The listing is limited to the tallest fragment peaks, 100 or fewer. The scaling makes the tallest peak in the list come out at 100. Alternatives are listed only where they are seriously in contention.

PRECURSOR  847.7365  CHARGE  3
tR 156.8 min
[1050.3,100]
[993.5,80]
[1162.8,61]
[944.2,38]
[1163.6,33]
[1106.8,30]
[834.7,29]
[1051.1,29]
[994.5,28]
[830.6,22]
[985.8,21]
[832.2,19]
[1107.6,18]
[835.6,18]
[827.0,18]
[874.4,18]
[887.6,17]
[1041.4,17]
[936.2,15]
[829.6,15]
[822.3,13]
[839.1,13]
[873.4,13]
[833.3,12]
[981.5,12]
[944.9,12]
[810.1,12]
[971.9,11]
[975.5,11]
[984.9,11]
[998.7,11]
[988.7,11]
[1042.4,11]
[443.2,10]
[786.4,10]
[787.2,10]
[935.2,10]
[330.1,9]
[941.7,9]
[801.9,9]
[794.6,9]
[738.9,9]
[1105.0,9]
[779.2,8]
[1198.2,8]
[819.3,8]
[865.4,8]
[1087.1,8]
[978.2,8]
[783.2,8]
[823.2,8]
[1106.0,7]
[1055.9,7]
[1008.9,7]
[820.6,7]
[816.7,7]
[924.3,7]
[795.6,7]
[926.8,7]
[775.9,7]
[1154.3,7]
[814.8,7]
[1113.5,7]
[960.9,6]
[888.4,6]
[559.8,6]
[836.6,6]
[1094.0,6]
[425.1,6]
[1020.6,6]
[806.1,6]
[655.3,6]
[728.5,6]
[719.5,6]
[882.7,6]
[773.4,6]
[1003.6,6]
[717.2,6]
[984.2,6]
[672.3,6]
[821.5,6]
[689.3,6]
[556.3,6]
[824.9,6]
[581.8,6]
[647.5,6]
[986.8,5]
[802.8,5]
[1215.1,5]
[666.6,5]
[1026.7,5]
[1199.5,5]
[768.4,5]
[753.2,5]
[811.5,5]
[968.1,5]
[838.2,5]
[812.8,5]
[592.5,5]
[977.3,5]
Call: TDLLIVLSDVEGLFDSPPGSDDAK with a calcium ion in place of two protons (+37.947 Da) (unlocalised) [0.90]
Measured neutral mass: 2540.188 Da
Fragment assignments:
ion	m/z
b3	330.1
b4	443.2
b5	556.3
b6	655.3
y7	689.3
y8	786.4
y9	873.4
y17^2	887.6
y18^2	944.2
b18^2	975.5
y19^2	993.5
y20^2	1050.3
b21^2	1105.0
y21^2	1106.8
b22^2	1162.8
b23^2	1198.2

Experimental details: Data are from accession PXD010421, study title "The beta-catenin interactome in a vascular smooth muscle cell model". The sample is from Rattus norvegicus. Experimental condition: strain: A10 (ATCC CRL-1476); material: aortic vascular smooth muscle cells; medium: high glucose DMEM with 10% fetal bovine serum; treatment: rabbit serum control pull-down; extract: immunoprecipitate eluate. For digestion, trypsin was used. The fragmentation method was CID, and the measurements were made on LTQ Orbitrap Elite. Fragment masses are of low resolution, good to about 0.5 m/z.